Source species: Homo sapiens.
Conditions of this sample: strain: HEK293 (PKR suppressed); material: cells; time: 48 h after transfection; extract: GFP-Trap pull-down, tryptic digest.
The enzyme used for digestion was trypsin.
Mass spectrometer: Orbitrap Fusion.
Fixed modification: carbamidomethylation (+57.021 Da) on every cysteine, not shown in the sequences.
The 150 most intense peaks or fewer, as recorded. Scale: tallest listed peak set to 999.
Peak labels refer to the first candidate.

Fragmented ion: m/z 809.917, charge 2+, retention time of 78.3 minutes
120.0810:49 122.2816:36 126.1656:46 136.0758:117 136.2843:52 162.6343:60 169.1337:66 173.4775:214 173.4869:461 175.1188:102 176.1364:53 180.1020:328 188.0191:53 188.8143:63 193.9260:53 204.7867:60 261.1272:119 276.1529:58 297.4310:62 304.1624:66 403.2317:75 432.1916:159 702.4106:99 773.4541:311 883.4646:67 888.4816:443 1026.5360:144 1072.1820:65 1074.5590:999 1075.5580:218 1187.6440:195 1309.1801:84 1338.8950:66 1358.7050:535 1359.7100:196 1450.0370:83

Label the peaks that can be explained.
y1	175.1188
y2	304.1624
y3	403.2317
y6	702.4106
y7	773.4541
y8	888.4816
y9	1074.5590
y10	1187.6440
y12	1358.7050
b2	261.1272
b4	432.1916
y9 M+1	1075.5580
y12 M+1	1359.7100

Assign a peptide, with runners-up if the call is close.
IM[+15.9949]GNIWDASLVVER
Estimated confidence: confident

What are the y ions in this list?
y1, y2, y3, y6, y7, y8, y9, y10 and y12.

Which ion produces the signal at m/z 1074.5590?
Assignment for m/z 1074.5590: y9, i.e. the last 9 residues (WDASLVVER), charge 1+.

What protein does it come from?
Nuclear pore complex protein Nup155 (NUP155, O75694), residues 673 to 686.